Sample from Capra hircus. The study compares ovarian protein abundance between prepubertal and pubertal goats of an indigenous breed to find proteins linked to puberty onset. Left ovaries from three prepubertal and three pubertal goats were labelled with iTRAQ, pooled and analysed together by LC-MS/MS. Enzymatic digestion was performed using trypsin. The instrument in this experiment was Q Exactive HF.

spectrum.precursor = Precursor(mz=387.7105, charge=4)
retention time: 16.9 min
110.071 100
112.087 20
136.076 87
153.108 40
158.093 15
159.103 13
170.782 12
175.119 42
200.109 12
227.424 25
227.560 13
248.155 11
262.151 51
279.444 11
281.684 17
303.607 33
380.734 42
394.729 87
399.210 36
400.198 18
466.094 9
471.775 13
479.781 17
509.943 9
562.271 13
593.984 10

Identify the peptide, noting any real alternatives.
[+304.2054]-TRPEPTYHSR (99%)

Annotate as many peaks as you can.
110.071: immonium H, 112.087: immonium R-NH3, 136.076: immonium Y, 158.093: y1-NH3, 175.119: y1, 200.109: y3^2, 262.151: y2, 281.684: b2^2, 394.729: b4^2, 399.210: y3, 562.271: y4

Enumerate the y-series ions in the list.
y1, y2, y3 and y4.

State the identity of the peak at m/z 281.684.
Peak m/z 281.684 -> b2^2: the first 2 residues (TR), charge 2+.

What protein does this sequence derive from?
Sterile alpha motif domain containing 4B (SAMD4B, A0A452G9I9), residues 160 to 169.

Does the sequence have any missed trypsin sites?
No site was missed.